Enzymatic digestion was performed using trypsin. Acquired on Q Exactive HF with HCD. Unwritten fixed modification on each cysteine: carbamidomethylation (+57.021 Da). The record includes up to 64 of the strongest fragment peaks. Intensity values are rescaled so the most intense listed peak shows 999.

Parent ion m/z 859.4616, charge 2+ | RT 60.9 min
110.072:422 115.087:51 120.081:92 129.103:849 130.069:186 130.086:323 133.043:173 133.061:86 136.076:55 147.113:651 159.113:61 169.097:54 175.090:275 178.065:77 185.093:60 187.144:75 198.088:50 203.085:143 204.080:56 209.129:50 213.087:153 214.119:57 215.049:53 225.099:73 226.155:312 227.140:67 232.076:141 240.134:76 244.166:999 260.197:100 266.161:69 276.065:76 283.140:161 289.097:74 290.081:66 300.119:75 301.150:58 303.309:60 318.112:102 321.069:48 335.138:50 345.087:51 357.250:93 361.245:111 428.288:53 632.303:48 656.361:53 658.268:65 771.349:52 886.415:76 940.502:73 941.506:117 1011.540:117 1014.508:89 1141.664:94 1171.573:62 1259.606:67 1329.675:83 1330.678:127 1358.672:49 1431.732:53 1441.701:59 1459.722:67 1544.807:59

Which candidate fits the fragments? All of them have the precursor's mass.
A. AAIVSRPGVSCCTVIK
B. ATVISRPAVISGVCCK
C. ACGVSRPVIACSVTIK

Choice C, ACGVSRPVIACSVTIK.

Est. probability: 0.99
Matched peaks:
ion	m/z
y1-H2O	129.103
y1-NH3	130.086
Imm-C(cam)	133.043
y1	147.113
a2	204.080
b2	232.076
y2	260.197
b3	289.097
y3	361.245
b9	940.502
b10	1011.540
b11	1171.573
b14-NH3	1441.701